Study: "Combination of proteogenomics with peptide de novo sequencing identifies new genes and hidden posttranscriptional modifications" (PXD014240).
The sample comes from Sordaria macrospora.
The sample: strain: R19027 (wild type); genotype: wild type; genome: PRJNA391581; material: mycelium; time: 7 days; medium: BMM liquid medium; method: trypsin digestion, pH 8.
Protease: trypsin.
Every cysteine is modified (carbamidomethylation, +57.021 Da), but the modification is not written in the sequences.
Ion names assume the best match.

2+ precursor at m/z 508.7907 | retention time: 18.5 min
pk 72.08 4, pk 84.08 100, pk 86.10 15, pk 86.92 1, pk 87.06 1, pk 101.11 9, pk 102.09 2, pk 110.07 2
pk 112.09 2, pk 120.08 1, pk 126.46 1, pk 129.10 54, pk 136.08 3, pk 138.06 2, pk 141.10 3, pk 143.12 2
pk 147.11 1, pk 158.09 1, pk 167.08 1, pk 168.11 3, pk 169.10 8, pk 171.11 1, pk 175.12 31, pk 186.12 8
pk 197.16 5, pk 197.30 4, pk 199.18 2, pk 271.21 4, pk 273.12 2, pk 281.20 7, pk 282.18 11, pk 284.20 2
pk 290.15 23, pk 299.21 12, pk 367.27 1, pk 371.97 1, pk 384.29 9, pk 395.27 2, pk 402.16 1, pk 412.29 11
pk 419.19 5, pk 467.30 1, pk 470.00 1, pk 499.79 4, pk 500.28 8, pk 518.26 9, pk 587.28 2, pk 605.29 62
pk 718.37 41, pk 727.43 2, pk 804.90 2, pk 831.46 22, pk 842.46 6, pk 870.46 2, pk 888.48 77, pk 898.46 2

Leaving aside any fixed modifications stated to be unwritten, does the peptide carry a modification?
No, there is none to report.

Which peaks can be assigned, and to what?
[(175.12, "y1 +R"), (290.15, "y2 +D"), (419.19, "y3 +E"), (518.26, "y4 +V"), (605.29, "y5 +S"), (718.37, "y6 +L"), (831.46, "y7 +L"), (888.48, "y8 +G"), (186.12, "b2 +KG"), (299.21, "b3 +L"), (412.29, "b4 +L"), (727.43, "b7 +SVE"), (842.46, "b8 +D"), (158.09, "y1-NH3"), (273.12, "y2-NH3"), (402.16, "y3-NH3"), (587.28, "y5-H2O"), (870.46, "y8-H2O"), (168.11, "b2-H2O"), (169.10, "b2-NH3"), (281.20, "b3-H2O"), (282.18, "b3-NH3"), (395.27, "b4-NH3"), (101.11, "a1"), (271.21, "a3"), (384.29, "a4"), (499.79, "p-H2O++"), (500.28, "p-NH3++"), (143.12, "int(GL-CO)"), (171.11, "int(GL)"), (284.20, "int(GLL)"), (72.08, "immonium V"), (84.08, "immonium K-NH3"), (86.10, "immonium L/I"), (112.09, "immonium R-NH3")]

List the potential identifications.
KGLLSVEDR
Confidence: firm